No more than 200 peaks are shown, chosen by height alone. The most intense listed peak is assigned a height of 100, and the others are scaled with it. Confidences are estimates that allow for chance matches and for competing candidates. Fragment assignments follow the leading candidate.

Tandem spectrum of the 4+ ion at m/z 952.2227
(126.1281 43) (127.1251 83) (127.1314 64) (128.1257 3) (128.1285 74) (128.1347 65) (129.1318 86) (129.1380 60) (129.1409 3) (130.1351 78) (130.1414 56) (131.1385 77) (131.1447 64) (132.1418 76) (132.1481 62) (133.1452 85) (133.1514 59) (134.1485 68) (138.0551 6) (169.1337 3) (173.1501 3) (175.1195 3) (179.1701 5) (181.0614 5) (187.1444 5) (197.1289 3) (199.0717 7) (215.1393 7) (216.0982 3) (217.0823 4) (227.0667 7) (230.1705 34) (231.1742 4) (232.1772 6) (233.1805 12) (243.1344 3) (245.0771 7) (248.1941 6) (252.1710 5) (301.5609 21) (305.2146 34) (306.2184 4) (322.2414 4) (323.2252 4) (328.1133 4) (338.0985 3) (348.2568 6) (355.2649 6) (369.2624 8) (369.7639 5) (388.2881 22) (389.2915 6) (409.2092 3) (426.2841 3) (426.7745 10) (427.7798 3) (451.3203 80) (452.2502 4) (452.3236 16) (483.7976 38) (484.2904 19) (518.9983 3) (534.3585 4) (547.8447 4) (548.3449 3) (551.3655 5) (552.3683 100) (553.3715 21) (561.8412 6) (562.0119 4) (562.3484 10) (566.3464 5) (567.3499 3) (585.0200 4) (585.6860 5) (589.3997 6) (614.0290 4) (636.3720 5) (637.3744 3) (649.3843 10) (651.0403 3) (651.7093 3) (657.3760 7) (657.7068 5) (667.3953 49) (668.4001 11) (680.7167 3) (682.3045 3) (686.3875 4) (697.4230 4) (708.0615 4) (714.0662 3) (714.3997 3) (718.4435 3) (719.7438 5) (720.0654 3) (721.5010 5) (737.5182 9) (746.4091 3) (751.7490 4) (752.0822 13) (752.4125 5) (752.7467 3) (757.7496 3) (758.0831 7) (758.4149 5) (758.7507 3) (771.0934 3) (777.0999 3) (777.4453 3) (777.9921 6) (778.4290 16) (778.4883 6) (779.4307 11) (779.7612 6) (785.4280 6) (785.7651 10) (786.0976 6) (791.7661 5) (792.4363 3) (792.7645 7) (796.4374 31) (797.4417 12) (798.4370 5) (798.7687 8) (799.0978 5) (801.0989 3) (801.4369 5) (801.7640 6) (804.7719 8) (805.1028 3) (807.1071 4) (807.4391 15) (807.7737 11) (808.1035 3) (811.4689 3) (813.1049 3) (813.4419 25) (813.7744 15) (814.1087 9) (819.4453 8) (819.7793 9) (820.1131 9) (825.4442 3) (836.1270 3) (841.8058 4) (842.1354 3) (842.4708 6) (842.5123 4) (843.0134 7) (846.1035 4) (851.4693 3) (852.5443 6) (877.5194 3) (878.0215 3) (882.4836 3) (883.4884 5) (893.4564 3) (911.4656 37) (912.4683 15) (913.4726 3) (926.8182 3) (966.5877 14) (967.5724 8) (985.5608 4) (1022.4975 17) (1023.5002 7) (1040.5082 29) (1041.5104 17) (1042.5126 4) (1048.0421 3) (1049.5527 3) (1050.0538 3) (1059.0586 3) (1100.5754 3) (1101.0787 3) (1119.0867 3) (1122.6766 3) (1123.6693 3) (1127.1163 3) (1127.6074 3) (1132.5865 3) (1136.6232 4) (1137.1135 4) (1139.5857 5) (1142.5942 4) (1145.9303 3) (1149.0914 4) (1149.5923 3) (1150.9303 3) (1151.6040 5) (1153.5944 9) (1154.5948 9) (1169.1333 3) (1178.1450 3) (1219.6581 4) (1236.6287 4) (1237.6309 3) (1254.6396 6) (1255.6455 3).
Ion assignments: 126.13 -> reporter, 127.13 -> reporter, 127.13 -> reporter, 128.13 -> reporter, 128.13 -> reporter, 128.13 -> reporter, 129.13 -> reporter, 129.14 -> reporter, 129.14 -> reporter, 130.14 -> reporter, 130.14 -> reporter, 131.14 -> reporter, 131.14 -> reporter, 132.14 -> reporter, 132.15 -> reporter, 133.15 -> reporter, 133.15 -> reporter, 134.15 -> reporter, 187.14 -> int TI-CO, 197.13 -> int TI-H2O, 199.07 -> int ES-H2O, 215.14 -> int TI, 216.10 -> int TN, 217.08 -> int ES, 227.07 -> int ED-H2O, 243.13 -> int IE, 245.08 -> int ED, 305.21 -> intact tag, 306.22 -> intact tag iso1, 369.26 -> b1++, 369.76 -> b1++ iso1, 426.28 -> b2++, 451.32 -> y1, 452.32 -> y1 iso1, 483.80 -> b3++, 519.00 -> b6+++, 534.36 -> y2-H2O, 552.37 -> y2, 553.37 -> y2 iso1, 561.84 -> b5++, 562.01 -> b7+++, 562.35 -> int K(+304.21)E, 589.40 -> int GVK(+304.21), 649.38 -> y3-H2O, 667.40 -> y3, 668.40 -> y3 iso1, 718.44 -> int GVK(+304.21)E, 737.52 -> b1, 777.99 -> b6++, 778.43 -> y4-H2O, 778.49 -> b6++ iso1, 779.43 -> y4-H2O iso1, 796.44 -> y4, 797.44 -> y4 iso1, 842.51 -> b7++, 843.01 -> b7++ iso1, 893.46 -> y5-H2O, 911.47 -> y5, 912.47 -> y5 iso1, 913.47 -> y5 iso2, 966.59 -> b3, 1022.50 -> y6-H2O, 1023.50 -> y6-H2O iso1, 1040.51 -> y6, 1041.51 -> y6 iso1, 1042.51 -> y6 iso2, 1119.09 -> b12-H3PO4++, 1122.68 -> b5, 1153.59 -> y7, 1154.59 -> y7 iso1, 1236.63 -> y8-H2O, 1237.63 -> y8-H2O iso1, 1254.64 -> y8, 1255.65 -> y8 iso1
Interpretation: (+304.21)-K(+304.21)NDGVK(+304.21)ES(+79.97)S(+79.97)ESTNTTIEDEDTK(+304.21) as its M+2 isotope (very low) / (+304.21)-K(+304.21)NDGVK(+304.21)ES(+79.97)SES(+79.97)TNTTIEDEDTK(+304.21) as its M+2 isotope (very low) / (+304.21)-K(+304.21)NDGVK(+304.21)ESS(+79.97)ES(+79.97)TNTTIEDEDTK(+304.21) as its M+2 isotope (very low) / (+304.21)-K(+304.21)NDGVK(+304.21)ESSES(+79.97)T(+79.97)NTTIEDEDTK(+304.21) as its M+2 isotope (very low)
These differ only in where the modification sits.

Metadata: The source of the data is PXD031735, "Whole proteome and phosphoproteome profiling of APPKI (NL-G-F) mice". Biological source: Mus musculus. Proteolysis was carried out with trypsin. Fragmentation was carried out by HCD, with Q Exactive HF as the instrument.